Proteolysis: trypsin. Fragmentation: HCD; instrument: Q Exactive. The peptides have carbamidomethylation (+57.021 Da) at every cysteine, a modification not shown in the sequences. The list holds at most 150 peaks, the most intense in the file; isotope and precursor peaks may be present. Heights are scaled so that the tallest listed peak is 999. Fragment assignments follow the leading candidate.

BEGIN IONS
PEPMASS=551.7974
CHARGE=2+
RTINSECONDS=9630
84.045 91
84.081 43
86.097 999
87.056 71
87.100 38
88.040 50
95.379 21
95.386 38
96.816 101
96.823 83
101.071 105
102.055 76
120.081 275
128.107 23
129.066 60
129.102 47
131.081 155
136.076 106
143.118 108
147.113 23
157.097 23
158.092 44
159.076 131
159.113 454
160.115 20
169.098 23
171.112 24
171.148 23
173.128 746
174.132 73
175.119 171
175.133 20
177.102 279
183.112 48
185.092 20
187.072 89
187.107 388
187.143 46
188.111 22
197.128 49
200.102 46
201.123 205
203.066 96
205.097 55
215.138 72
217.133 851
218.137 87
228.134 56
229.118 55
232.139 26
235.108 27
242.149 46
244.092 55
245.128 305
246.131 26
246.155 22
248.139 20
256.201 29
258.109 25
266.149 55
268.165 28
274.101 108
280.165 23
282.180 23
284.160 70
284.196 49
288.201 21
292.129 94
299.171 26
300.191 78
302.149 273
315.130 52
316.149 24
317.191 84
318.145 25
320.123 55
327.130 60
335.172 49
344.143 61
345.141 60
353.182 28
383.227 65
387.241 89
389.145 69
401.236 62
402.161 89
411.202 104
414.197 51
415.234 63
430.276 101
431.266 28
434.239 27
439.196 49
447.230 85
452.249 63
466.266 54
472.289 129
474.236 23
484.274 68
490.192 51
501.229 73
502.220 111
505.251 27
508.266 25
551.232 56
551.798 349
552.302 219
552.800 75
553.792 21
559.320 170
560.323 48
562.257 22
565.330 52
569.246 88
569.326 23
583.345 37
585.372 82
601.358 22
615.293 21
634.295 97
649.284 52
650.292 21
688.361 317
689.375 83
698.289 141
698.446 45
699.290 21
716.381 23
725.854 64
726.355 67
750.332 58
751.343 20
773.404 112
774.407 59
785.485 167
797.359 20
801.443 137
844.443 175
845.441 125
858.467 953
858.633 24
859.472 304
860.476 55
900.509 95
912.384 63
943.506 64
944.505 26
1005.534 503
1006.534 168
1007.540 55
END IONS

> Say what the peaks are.
175.119 -> y1+, 246.155 -> y2+, 317.191 -> y3+, 430.276 -> y4+, 559.320 -> y5+, 280.165 -> y5++, 688.361 -> y6+, 801.443 -> y7+, 858.467 -> y8+, 1005.534 -> y9+, 245.128 -> b2+, 302.149 -> b3+, 415.234 -> b4+, 158.092 -> y1-NH3+, 217.133 -> a2+, 387.241 -> a4+, 551.798 -> prec++, 143.118 -> internal-GL-CO, 171.112 -> internal-GL, 177.102 -> internal-FG-CO, 205.097 -> internal-FG, 84.045 -> immonium E-H2O, 86.097 -> immonium L/I, 102.055 -> immonium E, 120.081 -> immonium F, 87.100 -> immonium L/I isotope, 218.137 -> a2+ isotope, 246.131 -> b2+ isotope, 552.302 -> prec++ isotope, 552.800 -> prec++ 2nd isotope, 560.323 -> y5+ isotope, 859.472 -> y8+ isotope, 860.476 -> y8+ 2nd isotope, 1006.534 -> y9+ isotope, 1007.540 -> y9+ 2nd isotope

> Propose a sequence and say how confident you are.
PFGLEELAAR
Estimated probability: 0.99